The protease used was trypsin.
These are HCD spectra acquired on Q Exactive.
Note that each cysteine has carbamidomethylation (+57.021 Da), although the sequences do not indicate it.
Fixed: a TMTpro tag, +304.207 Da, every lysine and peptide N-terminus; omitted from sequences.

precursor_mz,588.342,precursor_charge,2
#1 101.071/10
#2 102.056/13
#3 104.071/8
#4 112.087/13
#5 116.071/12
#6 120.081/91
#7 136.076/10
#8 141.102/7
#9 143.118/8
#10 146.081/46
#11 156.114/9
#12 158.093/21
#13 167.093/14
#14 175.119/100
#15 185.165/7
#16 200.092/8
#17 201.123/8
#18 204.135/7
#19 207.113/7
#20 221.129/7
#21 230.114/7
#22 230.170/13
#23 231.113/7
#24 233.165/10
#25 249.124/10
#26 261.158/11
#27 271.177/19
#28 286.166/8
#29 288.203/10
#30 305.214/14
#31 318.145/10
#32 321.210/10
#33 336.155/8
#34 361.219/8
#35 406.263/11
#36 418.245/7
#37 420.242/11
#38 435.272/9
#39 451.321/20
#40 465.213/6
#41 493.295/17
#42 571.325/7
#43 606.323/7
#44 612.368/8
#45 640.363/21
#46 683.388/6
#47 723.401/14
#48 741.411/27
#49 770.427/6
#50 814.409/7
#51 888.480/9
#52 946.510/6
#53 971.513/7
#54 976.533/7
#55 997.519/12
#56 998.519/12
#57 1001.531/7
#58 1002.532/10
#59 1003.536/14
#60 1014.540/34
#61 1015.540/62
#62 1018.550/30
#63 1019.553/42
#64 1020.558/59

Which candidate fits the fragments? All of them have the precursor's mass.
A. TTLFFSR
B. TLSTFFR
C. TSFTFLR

C
Compare the matched b and y ions: 3 for A, 3 for B and 10 for C.

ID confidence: very high
Annotation: 175.119 -> y1; 288.203 -> y2; 435.272 -> y3; 683.388 -> y5; 770.427 -> y6; 406.263 -> b1; 493.295 -> b2; 640.363 -> b3; 741.411 -> b4; 888.480 -> b5; 158.093 -> y1-NH3; 271.177 -> y2-NH3; 418.245 -> y3-NH3; 723.401 -> b4-H2O; 612.368 -> a3; 318.145 -> int. SFT-H2O; 336.155 -> int. SFT; 112.087 -> immonium R-NH3; 120.081 -> immonium F; 305.214 -> tag ion